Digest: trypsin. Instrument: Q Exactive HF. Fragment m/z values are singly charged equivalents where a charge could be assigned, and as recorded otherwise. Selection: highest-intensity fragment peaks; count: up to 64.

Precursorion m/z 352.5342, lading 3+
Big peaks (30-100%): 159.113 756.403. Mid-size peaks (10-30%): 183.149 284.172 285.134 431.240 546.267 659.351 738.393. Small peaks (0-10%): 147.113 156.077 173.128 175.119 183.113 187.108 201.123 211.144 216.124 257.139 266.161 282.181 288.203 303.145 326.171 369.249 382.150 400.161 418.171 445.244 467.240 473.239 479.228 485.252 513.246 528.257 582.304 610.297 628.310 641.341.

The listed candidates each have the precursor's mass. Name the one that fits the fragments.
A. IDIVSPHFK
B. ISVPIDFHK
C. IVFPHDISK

B
Series b and y, matched ions: 3 for A, 8 for B and 1 for C.

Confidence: 0.99
Annotated peaks:
147.113,y1
284.172,y2
431.240,y3
216.124,y3^2
546.267,y4
659.351,y5
756.403,y6
201.123,b2
266.161,y2-18
528.257,y4-18
641.341,y5-18
738.393,y6-18
183.113,b2-18
282.181,b3-18
173.128,a2
159.113,int(SV-28)
183.149,int(PI-28)
187.108,int(SV)
211.144,int(PI)
257.139,int(FH-28)
285.134,int(FH)
326.171,int(PID)
400.161,int(DFH)
473.239,int(PIDF)
513.246,int(IDFH)
610.297,int(PIDFH)